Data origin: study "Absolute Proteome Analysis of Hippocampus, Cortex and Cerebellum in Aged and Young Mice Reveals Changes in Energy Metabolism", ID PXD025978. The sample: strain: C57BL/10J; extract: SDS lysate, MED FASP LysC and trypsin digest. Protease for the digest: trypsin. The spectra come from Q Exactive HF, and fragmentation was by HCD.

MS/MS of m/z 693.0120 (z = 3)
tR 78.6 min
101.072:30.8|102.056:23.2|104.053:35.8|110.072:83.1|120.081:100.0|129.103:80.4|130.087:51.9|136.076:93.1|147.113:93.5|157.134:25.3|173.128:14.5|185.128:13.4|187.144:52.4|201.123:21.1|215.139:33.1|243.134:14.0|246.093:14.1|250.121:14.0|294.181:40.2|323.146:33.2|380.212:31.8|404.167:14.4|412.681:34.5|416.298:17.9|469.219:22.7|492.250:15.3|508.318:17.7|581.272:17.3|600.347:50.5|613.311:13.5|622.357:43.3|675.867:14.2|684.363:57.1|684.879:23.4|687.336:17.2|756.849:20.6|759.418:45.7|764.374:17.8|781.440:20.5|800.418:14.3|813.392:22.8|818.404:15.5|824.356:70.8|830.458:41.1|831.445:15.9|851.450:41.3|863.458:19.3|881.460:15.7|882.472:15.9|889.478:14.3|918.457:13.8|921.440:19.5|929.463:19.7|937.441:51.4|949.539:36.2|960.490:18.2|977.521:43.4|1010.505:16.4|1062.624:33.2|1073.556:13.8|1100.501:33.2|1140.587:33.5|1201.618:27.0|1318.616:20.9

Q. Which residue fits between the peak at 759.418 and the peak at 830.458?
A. A residue mass of 71.037, that of alanine (A), matches the observed gap of 71.040.

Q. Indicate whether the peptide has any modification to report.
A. No reportable modification.

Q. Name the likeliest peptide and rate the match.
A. PRDPDNELYFAHGLFSAK (prob. 99%)

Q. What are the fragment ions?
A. immonium E at 102.056, immonium H at 110.072, immonium F at 120.081, y1-H2O at 129.103, y1-NH3 at 130.087, immonium Y at 136.076, y1 at 147.113, y2-NH3 at 201.123, internal EL-CO at 215.139, internal EL at 243.134, y7 2+ at 380.212, b7-NH3 2+ at 404.167, b7 2+ at 412.681, b8 2+ at 469.219, b5 at 581.272, y6 at 622.357, precursor-NH3 3+ at 687.336, b13 2+ at 756.849, y7 at 759.418, b14 2+ at 813.392, b7 at 824.356, y8 at 830.458, b16-H2O 2+ at 921.440, b8 at 937.441, y9-NH3 at 960.490, y9 at 977.521, b9 at 1100.501, y10 at 1140.587, b11 at 1318.616